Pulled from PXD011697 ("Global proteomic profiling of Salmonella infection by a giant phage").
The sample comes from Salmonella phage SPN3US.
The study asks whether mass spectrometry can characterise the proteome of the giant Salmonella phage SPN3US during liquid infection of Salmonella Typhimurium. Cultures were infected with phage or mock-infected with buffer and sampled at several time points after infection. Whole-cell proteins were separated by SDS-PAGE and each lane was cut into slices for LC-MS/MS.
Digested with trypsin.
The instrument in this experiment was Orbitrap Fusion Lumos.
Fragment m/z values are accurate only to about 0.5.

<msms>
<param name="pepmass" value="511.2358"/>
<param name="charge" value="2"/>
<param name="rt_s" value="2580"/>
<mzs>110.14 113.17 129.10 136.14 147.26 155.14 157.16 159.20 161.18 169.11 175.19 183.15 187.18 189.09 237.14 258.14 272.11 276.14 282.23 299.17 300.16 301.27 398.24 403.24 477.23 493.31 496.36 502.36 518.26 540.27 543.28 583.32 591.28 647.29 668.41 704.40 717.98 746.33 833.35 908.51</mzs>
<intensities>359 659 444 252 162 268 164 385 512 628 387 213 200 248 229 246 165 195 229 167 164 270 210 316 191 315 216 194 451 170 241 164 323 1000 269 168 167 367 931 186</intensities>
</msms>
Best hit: GMSVEDVER
Certainty: 99%
Lower-ranked matches: none close
PTMs: none
Elemental formula: C40H68N12O17S
Mass error: +2.4 ppm
Explained intensity: 40%
Order not shown by the fragments: G1-M2, V7-E8
Fragment matches:
| m/z | ion |
|---|---|
| 647.29 | y5 |
| 833.35 | y7 |
| 161.18 | a2 |
| 518.26 | y4 |
| 175.19 | y1 |
| 746.33 | y6 |
| 403.24 | y3 |
| 189.09 | b2 |
| 258.14 | b3-H2O |
| 276.14 | b3 |
| 502.36 | p-H2O(2+) |
| 157.16 | y1-H2O |